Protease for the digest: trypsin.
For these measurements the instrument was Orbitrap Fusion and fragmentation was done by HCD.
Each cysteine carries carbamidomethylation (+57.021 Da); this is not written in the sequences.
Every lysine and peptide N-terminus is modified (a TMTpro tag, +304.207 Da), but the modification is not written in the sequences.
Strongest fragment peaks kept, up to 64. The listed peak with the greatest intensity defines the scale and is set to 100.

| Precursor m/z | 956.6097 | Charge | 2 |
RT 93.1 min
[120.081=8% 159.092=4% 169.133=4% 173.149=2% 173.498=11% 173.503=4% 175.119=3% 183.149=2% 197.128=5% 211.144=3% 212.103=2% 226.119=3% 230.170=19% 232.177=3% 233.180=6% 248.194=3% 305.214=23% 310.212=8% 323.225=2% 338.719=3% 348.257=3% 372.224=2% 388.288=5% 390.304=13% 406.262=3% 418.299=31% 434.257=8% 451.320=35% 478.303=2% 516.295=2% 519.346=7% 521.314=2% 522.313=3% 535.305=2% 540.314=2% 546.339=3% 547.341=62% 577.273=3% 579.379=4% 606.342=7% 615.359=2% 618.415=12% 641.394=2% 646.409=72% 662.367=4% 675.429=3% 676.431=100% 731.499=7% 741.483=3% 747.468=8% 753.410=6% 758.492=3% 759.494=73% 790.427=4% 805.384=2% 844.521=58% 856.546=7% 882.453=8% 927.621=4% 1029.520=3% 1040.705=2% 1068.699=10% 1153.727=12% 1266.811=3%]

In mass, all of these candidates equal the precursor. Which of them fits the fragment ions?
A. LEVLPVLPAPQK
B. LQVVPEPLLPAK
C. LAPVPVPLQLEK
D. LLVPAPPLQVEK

The answer is A, LEVLPVLPAPQK.

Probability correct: 99%
Fragment ions: y(3) = 676.431, b(4) = 759.494, b(3) = 646.409, b(2) = 547.341, y(5) = 844.521, y(1) = 451.320, b(1) = 418.299, tag ion = 305.214, a(1) = 390.304, a(3) = 618.415, y(8) = 1153.727, b(7) = 1068.699, y(4) = 747.468, int(VLP) = 310.212, b(5) = 856.546, a(2) = 519.346, a(4) = 731.499, int(PV) = 197.128, y(2) = 579.379, int(PV-CO) = 169.133, int(PQ) = 226.119, int(LP) = 211.144, b(4)-H2O = 741.483, y(9) = 1266.811, int(PVLPA) = 478.303, a(7) = 1040.705, int(LP-CO) = 183.149